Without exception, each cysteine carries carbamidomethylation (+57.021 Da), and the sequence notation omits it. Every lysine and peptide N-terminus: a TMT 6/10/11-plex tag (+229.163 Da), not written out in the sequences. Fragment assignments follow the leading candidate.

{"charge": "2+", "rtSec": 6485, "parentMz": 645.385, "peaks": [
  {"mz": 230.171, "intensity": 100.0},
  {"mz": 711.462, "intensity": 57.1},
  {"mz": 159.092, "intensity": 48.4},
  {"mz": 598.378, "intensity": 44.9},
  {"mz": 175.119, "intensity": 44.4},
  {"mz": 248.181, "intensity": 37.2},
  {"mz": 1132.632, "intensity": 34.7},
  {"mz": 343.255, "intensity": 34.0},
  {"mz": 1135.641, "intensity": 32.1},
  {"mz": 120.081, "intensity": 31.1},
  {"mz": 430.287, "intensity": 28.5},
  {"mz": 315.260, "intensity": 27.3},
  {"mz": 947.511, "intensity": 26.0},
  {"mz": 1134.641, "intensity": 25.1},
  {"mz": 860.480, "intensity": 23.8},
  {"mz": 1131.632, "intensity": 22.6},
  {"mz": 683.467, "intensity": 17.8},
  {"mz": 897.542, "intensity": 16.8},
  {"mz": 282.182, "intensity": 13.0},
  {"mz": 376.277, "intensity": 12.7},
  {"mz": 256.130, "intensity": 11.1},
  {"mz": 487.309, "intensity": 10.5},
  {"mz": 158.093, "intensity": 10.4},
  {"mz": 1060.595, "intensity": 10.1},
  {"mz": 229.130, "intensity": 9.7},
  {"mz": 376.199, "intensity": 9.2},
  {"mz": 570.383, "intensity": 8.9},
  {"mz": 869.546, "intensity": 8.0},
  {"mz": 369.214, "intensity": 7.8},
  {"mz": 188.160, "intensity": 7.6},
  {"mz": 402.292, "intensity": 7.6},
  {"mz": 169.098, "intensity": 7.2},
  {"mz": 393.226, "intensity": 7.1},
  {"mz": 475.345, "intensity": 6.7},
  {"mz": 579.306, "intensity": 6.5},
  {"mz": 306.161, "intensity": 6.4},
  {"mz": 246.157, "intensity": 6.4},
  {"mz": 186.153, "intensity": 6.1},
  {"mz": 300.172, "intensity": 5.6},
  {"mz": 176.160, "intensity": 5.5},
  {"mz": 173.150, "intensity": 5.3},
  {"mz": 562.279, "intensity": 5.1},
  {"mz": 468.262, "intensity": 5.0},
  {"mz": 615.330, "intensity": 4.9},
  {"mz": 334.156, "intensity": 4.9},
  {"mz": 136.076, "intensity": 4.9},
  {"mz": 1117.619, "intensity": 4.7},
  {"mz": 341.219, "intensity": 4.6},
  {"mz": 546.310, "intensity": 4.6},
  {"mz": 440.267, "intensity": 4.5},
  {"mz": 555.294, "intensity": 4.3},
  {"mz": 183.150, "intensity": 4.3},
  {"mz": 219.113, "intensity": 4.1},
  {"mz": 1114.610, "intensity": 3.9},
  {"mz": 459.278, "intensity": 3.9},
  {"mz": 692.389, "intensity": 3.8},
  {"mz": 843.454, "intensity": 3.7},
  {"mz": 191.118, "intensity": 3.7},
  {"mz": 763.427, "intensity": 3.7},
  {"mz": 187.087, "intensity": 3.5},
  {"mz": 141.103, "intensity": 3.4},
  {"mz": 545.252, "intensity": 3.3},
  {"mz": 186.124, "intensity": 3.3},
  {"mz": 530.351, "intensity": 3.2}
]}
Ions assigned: 230.171 -> cleaved tag, 711.462 -> b(5), 159.092 -> W immonium, 598.378 -> b(4), 175.119 -> y(1), 343.255 -> b(1), 120.081 -> F immonium, 430.287 -> b(2), 315.260 -> a(1), 947.511 -> y(8), 860.480 -> y(7), 683.467 -> a(5), 897.542 -> b(6), 282.182 -> internal-PAL, 256.130 -> internal-SPA, 158.093 -> y(1)-NH3, 229.130 -> y(2)-NH3, 376.199 -> y(3)-NH3, 570.383 -> a(4), 869.546 -> a(6), 369.214 -> internal-SPAL, 402.292 -> a(2), 169.098 -> internal-PA, 393.226 -> y(3), 579.306 -> y(4), 306.161 -> internal-WF-CO, 246.157 -> y(2), 300.172 -> internal-LW, 562.279 -> y(4)-NH3, 468.262 -> internal-PALW, 615.330 -> internal-PALWF, 334.156 -> internal-WF, 219.113 -> internal-FA, 692.389 -> y(5), 843.454 -> y(7)-NH3, 191.118 -> internal-FA-CO, 763.427 -> y(6), 141.103 -> internal-PA-CO
Plausible peptides:
1) LSPALWFAR: 99%
Modifications: only the fixed ones
Formula: C60[13C]4H97N14[15N]O13
Calculated mass: 1288.7495 Da
Cleavages seen: 8 of 8
Taxon: Mus musculus
Residues whose order the peaks leave open: none

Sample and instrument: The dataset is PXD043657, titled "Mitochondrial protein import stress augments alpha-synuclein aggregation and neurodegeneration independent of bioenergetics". Sample species: Mus musculus. The sample: material: spinal cord, Triton X-100 insoluble fraction; extract: 0.5% Triton X-100 insoluble fraction. Protein cleavage by trypsin. The instrument in this experiment was Orbitrap Fusion Lumos.